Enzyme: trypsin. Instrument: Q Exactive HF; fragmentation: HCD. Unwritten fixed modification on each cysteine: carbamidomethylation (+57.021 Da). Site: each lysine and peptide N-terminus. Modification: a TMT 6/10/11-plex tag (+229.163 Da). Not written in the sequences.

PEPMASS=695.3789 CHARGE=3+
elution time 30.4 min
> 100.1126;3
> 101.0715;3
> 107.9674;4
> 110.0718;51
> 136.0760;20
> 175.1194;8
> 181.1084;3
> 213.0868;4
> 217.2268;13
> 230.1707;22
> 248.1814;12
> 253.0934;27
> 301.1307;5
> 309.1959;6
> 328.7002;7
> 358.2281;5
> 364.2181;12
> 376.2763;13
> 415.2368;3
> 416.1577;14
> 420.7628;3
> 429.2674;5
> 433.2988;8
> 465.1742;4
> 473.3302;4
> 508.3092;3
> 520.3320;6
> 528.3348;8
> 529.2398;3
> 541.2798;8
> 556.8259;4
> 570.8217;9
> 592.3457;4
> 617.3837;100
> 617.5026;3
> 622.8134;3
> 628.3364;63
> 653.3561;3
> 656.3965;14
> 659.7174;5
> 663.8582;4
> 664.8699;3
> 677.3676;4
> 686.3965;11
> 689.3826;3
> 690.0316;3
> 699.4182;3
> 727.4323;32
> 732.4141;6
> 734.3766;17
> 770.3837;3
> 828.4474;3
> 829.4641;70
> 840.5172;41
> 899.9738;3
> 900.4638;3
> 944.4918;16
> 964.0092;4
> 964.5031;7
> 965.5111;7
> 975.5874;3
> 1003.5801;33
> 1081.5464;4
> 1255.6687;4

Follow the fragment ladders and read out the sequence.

Charge 3+ and m/z 695.3789 put the neutral mass of the precursor at 2083.115 Da.

y series, read from the C-terminus, starting from water plus a proton (19.018):
y1 376.2763: +357.2585 = K(+229.16)
y2 433.2988: +57.0225 = G
y3 520.3320: +87.0332 = S
y4 617.3837: +97.0517 = P
y5 732.4141: +115.0304 = D
y6 829.4641: +97.0500 = P
y7 944.4918: +115.0277 = D
y8 1081.5464: +137.0546 = H
Last y ion to whole peptide (MH+): 1002.58 = an unassigned stretch

b series (read from the N-terminus; start 1.007, a proton):
b1 358.2281: +357.2208 = Q with the terminal +229.16
b2 429.2674: +71.0393 = A
b3 528.3348: +99.0674 = V
b4 656.3965: +128.0617 = Q
b5 727.4323: +71.0358 = A
b6 840.5172: +113.0849 = L/I
b7 1003.5801: +163.0629 = Y
b9 1255.6687: +252.0886 = a gap that fits D + H (order open)

The peptide matched here is QAVQALYHDPDPSGK; its mass is calculated as 2083.110 Da. The masses do not tell L from I, so that choice is not read from the ladders.

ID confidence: 0.99
Explained peaks: {"101.0715": "Q immonium", "110.0718": "H immonium", "136.0760": "Y immonium", "213.0868": "internal DP", "230.1707": "intact tag", "253.0934": "internal HD", "301.1307": "internal YH", "309.1959": "y4++", "358.2281": "b1", "376.2763": "y1", "415.2368": "y6++", "416.1577": "internal YHD", "429.2674": "b2", "433.2988": "y2", "465.1742": "internal HDPD", "520.3320": "y3", "528.3348": "b3", "529.2398": "internal LYHD", "541.2798": "y8++", "570.8217": "b8++", "617.3837": "y4", "622.8134": "y9++", "628.3364": "b9++", "656.3965": "b4", "689.3826": "prec-H2O+++", "727.4323": "b5", "732.4141": "y5", "734.3766": "b11++", "770.3837": "y12-NH3++", "829.4641": "y6", "840.5172": "b6", "944.4918": "y7", "975.5874": "a7", "1003.5801": "b7", "1081.5464": "y8", "1255.6687": "b9"}